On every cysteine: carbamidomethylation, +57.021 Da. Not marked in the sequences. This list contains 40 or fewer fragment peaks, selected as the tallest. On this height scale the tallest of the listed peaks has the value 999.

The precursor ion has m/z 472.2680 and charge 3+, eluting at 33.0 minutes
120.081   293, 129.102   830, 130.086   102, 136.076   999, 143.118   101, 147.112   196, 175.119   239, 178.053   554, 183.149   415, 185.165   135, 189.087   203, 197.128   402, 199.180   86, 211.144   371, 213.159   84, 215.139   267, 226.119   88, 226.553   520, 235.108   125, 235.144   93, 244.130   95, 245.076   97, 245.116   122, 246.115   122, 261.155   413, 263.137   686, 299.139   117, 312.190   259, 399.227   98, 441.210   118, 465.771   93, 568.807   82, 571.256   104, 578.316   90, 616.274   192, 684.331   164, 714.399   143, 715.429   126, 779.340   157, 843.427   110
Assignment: ELELTNAQQIKK
Estimated confidence: about even, 55%
Alternative assignments: something unlisted, about even, 45%
Neutral mass: 1413.782 Da
Labelled peaks:
- y1-H2O, 129.102
- y1-NH3, 130.086
- y1, 147.112
- a2, 215.139
- y8^2+, 465.771
- y10-NH3^2+, 578.316

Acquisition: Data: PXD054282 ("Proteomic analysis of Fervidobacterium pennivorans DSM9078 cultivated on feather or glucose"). The origin of the sample is Fervidobacterium pennivorans DSM 9078. The study asks which enzymes the thermophilic anaerobe Fervidobacterium pennivorans DSM 9078 uses to degrade chicken feather keratin. Cells were grown with feather or glucose as the sole carbon source, and both the cellular proteome and the exoproteome were analysed by label-free shotgun proteomics. Sample conditions: strain: DSM 9078; genome: CP003260. The protease used was trypsin. The mass spectrometer was Orbitrap Exploris 480.